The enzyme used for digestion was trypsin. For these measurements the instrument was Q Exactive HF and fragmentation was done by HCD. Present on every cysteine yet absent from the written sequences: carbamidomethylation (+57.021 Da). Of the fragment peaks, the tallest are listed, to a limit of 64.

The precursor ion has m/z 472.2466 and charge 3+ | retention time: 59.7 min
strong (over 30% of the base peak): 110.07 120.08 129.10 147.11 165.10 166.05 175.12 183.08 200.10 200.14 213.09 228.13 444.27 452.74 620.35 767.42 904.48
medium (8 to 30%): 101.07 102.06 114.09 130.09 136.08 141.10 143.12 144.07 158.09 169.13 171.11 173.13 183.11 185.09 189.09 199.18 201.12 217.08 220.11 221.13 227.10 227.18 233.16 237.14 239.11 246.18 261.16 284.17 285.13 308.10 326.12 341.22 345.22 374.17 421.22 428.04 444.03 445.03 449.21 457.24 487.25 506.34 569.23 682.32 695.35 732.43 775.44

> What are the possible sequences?
AQPDVHFFQGLR
Assignment confidence: very strong
Other candidates: none found

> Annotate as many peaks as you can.
175.12 is y1; 345.22 is y3; 620.35 is y5; 767.42 is y6; 904.48 is y7; 452.74 is y7^2; 200.10 is b2; 158.09 is y1-NH3; 183.08 is b2-NH3; 449.21 is int PDVH; 101.07 is imm(Q); 110.07 is imm(H); 120.08 is imm(F)

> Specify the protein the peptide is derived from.
Epidermal growth factor receptor kinase substrate 8-like protein 1 (EPS8L1, Q8TE68), residues 130 to 141.

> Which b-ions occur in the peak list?
b2.

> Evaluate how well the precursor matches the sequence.
Calculated m/z: 472.2457; error: +1.9 ppm.